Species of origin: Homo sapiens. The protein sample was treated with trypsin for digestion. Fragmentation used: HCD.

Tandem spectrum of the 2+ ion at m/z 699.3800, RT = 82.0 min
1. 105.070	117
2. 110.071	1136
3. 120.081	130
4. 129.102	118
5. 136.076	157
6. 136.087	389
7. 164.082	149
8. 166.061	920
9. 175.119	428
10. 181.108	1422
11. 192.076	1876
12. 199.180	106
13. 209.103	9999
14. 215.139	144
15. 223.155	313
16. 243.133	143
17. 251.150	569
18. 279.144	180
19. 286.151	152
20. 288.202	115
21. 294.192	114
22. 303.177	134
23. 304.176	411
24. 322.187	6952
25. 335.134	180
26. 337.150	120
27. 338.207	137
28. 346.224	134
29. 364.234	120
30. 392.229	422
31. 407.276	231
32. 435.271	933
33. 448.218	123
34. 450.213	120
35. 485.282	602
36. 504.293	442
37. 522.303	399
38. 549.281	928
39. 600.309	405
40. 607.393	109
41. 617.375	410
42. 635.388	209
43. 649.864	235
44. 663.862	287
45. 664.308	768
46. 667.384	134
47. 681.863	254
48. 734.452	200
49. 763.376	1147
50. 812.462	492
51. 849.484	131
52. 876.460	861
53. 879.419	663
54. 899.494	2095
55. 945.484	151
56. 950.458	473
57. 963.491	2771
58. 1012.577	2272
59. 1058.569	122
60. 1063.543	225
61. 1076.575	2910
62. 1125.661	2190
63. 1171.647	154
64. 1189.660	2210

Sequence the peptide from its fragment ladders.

Converting the precursor at m/z 699.3800 (2+) to neutral mass gives 1396.745 Da.

y series | from C-terminus | start H2O + H+ (19.018):
y1 175.119: +156.101 = R
y2 303.177: +128.058 = Q
y3 450.213: +147.036 = M(+15.99)
y4 549.281: +99.068 = V
y5 664.308: +115.027 = D
y6 763.376: +99.068 = V
y7 876.460: +113.084 = L/I
y8 963.491: +87.031 = S
y9 1076.575: +113.084 = L/I
y10 1189.660: +113.085 = L/I
Remainder from the last y ion to MH+: 208.09 = tentatively A + H, order unknown

b-ion series, N-terminus onward, starting at 1.007 (a proton):
b2 209.103: +208.096 = tentatively A + H, order unknown
b3 322.187: +113.084 = L/I
b4 435.271: +113.084 = L/I
b5 522.303: +87.032 = S
b6 635.388: +113.085 = L/I
b7 734.452: +99.064 = V
b8 849.484: +115.032 = D

From these steps alone: {208.096}LLSLVDVM[Oxidation]QR. Any L could be I.

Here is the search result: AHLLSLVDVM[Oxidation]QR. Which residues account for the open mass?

208.096 Da is AH, whose residues add up to 208.096.
Total: 1396.750 Da calculated, 1396.745 Da from the precursor.

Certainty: near certain
Peak assignments:
immonium H 110.071
y1+ 175.119
a2+ 181.108
b2+ 209.103
HL-CO internal 223.155
HL internal 251.150
y2-NH3+ 286.151
a3+ 294.192
y2+ 303.177
b3-H2O+ 304.176
b3+ 322.187
HLL internal 364.234
a4+ 407.276
b4+ 435.271
y3+ 450.213
y4-CH4SO+ 485.282
b5-H2O+ 504.293
b5+ 522.303
y4+ 549.281
y5-CH4SO+ 600.309
a6+ 607.393
b6-H2O+ 617.375
b6+ 635.388
y11++ 663.862
y5+ 664.308
parent-CH4SO++ 667.384
b7+ 734.452
y6+ 763.376
y7-CH4SO+ 812.462
b8+ 849.484
y7+ 876.460
y8-CH4SO+ 899.494
y8-H2O+ 945.484
y8+ 963.491
y9-CH4SO+ 1012.577
y9-H2O+ 1058.569
y9+ 1076.575
y10-CH4SO+ 1125.661
y10-H2O+ 1171.647
y10+ 1189.660